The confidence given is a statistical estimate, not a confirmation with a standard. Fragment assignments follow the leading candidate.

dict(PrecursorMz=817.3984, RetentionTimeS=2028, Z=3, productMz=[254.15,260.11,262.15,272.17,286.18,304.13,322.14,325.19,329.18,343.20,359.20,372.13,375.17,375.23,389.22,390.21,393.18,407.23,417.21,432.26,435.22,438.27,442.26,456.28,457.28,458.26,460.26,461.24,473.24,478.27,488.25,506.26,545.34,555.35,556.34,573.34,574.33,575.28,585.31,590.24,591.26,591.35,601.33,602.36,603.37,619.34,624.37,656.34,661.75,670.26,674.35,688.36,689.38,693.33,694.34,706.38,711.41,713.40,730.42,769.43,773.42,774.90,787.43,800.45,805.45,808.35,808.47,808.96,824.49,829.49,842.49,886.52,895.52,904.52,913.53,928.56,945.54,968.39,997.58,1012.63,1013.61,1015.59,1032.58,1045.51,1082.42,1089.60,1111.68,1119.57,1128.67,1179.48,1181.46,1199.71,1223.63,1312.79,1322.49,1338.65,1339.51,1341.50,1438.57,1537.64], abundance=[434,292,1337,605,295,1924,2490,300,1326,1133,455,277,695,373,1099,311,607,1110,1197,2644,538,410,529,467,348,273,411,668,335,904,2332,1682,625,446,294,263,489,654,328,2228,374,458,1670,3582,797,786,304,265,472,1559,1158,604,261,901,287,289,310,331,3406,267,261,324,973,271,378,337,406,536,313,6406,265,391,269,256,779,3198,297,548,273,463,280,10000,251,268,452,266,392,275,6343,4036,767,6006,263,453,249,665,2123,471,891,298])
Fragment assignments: 272.17 = y_2; 359.20 = y_3; 473.24 = y_4; 693.33 = y_6; 808.35 = y_7; 968.39 = y_8; 1082.42 = y_9; 1179.48 = y_10; 590.24 = y_10^2; 1339.51 = y_11; 670.26 = y_11^2; 1438.57 = y_12; 1537.64 = y_13; 329.18 = b_3; 442.26 = b_4; 555.35 = b_5; 842.49 = b_8; 913.53 = b_9; 1111.68 = b_11; 1322.49 = y_11-NH3; 661.75 = y_11-NH3^2; 624.37 = b_6-H2O; 711.41 = b_7-H2O; 824.49 = b_8-H2O; 895.52 = b_9-H2O
Leading candidate: SQLLLSSLAVVC(+57.02)PNC(+57.02)DGYNSPR (prob. 99%)
Modifications: carbamidomethylation on C12 and carbamidomethylation on C15 | Precursor mass error: +0.2 ppm | Explained intensity: 20% | Bonds covered: 15 of 21 | From protein: FHA domain protein (MXAN_3203, Q1D7G9) | Location: 13-34 | Observed mass: 2449.173 Da | Peptide ends: one end was not made by the enzyme | Order not shown by the fragments: S1-L3, S6-L8, G17-Y18, P21-R22

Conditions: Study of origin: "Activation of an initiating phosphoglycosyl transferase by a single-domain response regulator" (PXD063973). Taxon: Myxococcus xanthus DK 1622. Experimental condition: strain: DK1622 background; material: cells. Proteins were cut into peptides with trypsin. Data were collected with HCD fragmentation on Orbitrap Exploris 480.